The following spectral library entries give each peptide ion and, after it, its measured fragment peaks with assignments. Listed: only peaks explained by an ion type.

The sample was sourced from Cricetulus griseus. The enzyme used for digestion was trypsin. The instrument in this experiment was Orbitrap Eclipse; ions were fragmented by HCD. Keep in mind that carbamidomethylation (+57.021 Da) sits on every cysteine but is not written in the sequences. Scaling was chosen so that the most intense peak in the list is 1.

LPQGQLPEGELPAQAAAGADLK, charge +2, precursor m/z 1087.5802
1965.005, 0.02 [y20+i] | 1963.997, 0.02 [y20] | 1946.990, 0.02 [y20-NH3] | 1835.951, 0.06 [y19]
1651.873, 0.13 [y17+i] | 1650.871, 0.11 [y17] | 1537.786, 1.00 [y16] | 1520.773, 0.07 [y16-NH3]
1519.774, 0.05 [y16-H2O] | 1458.758, 0.02 [b14] | 1440.729, 0.04 [y15] | 1330.703, 0.02 [b13]
1311.692, 0.17 [y14] | 1254.669, 0.04 [y13] | 1162.612, 0.16 [b11] | 1134.615, 0.02 [a11]
1125.629, 0.12 [y12] | 1079.071, 0.06 [parent-NH3^2] | 1078.569, 0.02 [parent-H2O^2] | 1049.528, 0.13 [b10]
1031.536, 0.13 [y21^2+i] | 1031.034, 0.07 [y21^2] | 1022.527, 0.02 [y21-NH3^2] | 1012.543, 0.54 [y11]
994.533, 0.02 [y11-H2O] | 915.492, 0.03 [y10] | 863.463, 0.05 [b8] | 844.453, 0.06 [y9]
827.429, 0.03 [y9-NH3] | 826.441, 0.03 [y9-H2O] | 769.899, 0.06 [y16^2+i] | 769.398, 0.05 [y16^2]
716.395, 0.13 [y8] | 645.358, 0.12 [y7] | 637.368, 0.47 [b6] | 620.342, 0.11 [b6-NH3]
609.373, 0.36 [a6] | 574.321, 0.13 [y6] | 526.252, 0.07 [int. PEGEL] | 524.284, 0.47 [b5]
510.267, 0.03 [int. PAQAAA] | 507.257, 0.14 [b5-NH3] | 506.273, 0.03 [b5-H2O] | 503.283, 0.14 [y5]
496.289, 0.12 [a5] | 446.262, 0.03 [y4] | 439.231, 0.04 [int. PAQAA] | 427.230, 0.02 [int. QGQL]
413.168, 0.06 [int. PEGE] | 411.200, 0.25 [int. PQGQ] | 396.225, 0.07 [b4] | 368.194, 0.04 [int. PAQA]
339.203, 0.07 [b3] | 321.193, 0.04 [b3-H2O] | 314.147, 0.07 [int. QGQ] | 299.172, 0.06 [int. GQL]
297.156, 0.07 [int. PAQ] | 283.141, 0.08 [int. PQG] | 227.103, 0.03 [int. PE] | 226.119, 0.14 [int. PQ]
211.144, 0.06 [b2] | 186.088, 0.04 [int. QG] | 183.149, 0.06 [a2]
Confidence: 0.99

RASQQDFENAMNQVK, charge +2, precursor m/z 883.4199
1619.723, 0.19 [b14] | 1591.719, 0.08 [y14-H2O] | 1520.652, 0.29 [b13] | 1392.597, 0.33 [b12]
1278.552, 0.57 [b11] | 1250.560, 0.13 [a11] | 1147.514, 0.51 [b10] | 1130.484, 0.06 [b10-NH3]
1119.522, 0.11 [a10] | 1080.517, 0.21 [y9] | 1076.476, 0.26 [b9] | 962.434, 0.34 [b8]
874.907, 1.00 [parent-NH3^2] | 874.415, 0.23 [parent-H2O^2] | 833.392, 0.13 [b7] | 804.402, 0.13 [y7]
760.832, 0.43 [b13^2] | 752.319, 0.14 [b13-NH3^2] | 696.803, 0.13 [b12^2] | 688.289, 0.08 [b12-NH3^2]
686.322, 0.54 [b6] | 619.325, 0.12 [y5] | 574.261, 0.63 [b10^2] | 571.295, 0.06 [b5]
565.749, 0.10 [b10-NH3^2] | 565.256, 0.05 [b10-H2O^2] | 538.743, 0.13 [b9^2] | 530.229, 0.06 [b9-NH3^2]
488.283, 0.23 [y4] | 471.257, 0.12 [y4-NH3] | 443.237, 0.06 [b4] | 374.240, 0.11 [y3]
374.149, 0.12 [int. MNQ] | 357.214, 0.13 [y3-NH3] | 356.230, 0.06 [y3-H2O] | 342.177, 0.05 [int. NQV]
246.181, 0.25 [y2] | 243.109, 0.15 [int. NQ] | 228.134, 0.06 [int. QV] | 200.139, 0.07 [int. QV-CO]
147.113, 0.27 [y1]
Confidence: 0.99